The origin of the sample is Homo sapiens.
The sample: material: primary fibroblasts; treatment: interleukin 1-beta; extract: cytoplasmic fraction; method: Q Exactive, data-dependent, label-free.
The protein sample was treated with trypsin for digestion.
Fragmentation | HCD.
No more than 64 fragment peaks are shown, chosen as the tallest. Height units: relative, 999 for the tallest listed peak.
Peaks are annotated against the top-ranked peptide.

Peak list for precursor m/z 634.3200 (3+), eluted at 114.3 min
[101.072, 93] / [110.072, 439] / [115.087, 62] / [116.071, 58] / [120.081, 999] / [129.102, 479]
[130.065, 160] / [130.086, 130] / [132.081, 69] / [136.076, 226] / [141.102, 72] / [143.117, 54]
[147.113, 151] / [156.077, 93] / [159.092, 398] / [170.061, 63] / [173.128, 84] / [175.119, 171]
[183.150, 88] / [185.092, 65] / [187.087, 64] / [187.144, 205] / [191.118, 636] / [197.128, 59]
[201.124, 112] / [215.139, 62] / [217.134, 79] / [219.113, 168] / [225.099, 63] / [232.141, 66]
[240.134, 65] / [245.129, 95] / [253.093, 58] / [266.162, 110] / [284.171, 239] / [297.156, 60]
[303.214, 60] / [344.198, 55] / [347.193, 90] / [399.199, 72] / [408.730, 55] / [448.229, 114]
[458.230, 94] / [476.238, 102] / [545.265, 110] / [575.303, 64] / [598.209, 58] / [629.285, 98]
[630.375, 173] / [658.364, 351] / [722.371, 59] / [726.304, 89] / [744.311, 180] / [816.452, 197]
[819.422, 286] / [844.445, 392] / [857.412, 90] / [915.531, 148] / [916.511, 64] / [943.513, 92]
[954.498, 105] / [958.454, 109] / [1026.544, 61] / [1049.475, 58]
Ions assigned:
110.072 → H immonium
120.081 → F immonium
129.102 → y1-18
130.086 → y1-17
147.113 → y1
159.092 → W immonium
173.128 → internal-VT-28
187.144 → internal-TL-28
197.128 → internal-TL-18
201.124 → internal-VT
215.139 → internal-TL
225.099 → internal-DH-28
253.093 → internal-DH
266.162 → y2-18
284.171 → y2
399.199 → y3
448.229 → b4
629.285 → y5
630.375 → a6
658.364 → b6
726.304 → y6-18
744.311 → y6
816.452 → a7
844.445 → b7
857.412 → y7
943.513 → b8
958.454 → y8
1026.544 → b9-18
Call: GSFRPIWVTLDTEDHK (probable, 90%)
Modified residues: none | Matched intensity: 59% | From protein: Cell migration-inducing and hyaluronan-binding protein (CEMIP, Q8WUJ3) | Observed mass: 1899.938 Da | Order taken from the database: G1-R4, P5-I6, T12-E13